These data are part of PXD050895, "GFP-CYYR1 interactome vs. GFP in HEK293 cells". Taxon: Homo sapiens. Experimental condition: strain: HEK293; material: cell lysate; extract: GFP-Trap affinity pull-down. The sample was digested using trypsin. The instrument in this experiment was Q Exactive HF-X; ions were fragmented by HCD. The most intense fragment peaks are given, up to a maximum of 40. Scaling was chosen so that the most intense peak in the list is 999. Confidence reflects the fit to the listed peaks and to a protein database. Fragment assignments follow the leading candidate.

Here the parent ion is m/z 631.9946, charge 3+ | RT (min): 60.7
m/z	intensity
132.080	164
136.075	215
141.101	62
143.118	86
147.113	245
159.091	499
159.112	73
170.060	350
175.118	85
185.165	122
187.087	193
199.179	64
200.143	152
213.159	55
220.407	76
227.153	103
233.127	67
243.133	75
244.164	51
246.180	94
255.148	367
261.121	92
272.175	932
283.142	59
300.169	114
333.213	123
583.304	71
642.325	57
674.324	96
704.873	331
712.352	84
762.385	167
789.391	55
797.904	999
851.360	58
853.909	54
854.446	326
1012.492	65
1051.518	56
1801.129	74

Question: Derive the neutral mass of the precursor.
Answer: In daltons, 1892.962, from (m/z − 1.00728) × 3.

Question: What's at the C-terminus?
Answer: K, lysine.

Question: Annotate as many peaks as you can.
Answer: {"147.113": "y(1) +K", "246.180": "y(2) +V", "333.213": "y(3) +S", "583.304": "y(5) +SY", "712.352": "y(6) +E", "704.873": "y(12)²⁺", "762.385": "y(13)²⁺ +D", "797.904": "y(14)²⁺ +A", "854.446": "y(15)²⁺ +I", "300.169": "b(2) +WI", "789.391": "y(14)-NH3²⁺", "1051.518": "b(9)-H2O", "272.175": "a(2)", "243.133": "internal EL", "136.075": "Y immonium", "159.091": "W immonium"}

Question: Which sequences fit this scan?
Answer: WIADGQRELIESYSVK
ID confidence: very strong

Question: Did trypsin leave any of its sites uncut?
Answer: Yes: after R7 (1 in all).

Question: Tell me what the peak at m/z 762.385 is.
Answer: m/z 762.385 = y(13)²⁺; the last 13 residues (DGQRELIESYSVK), charge 2+.

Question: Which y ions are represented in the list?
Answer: y1, y2, y3, y5, y6, y12, y13, y14 and y15.

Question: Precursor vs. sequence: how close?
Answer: Theory gives m/z 631.9950; the error is then -0.7 ppm.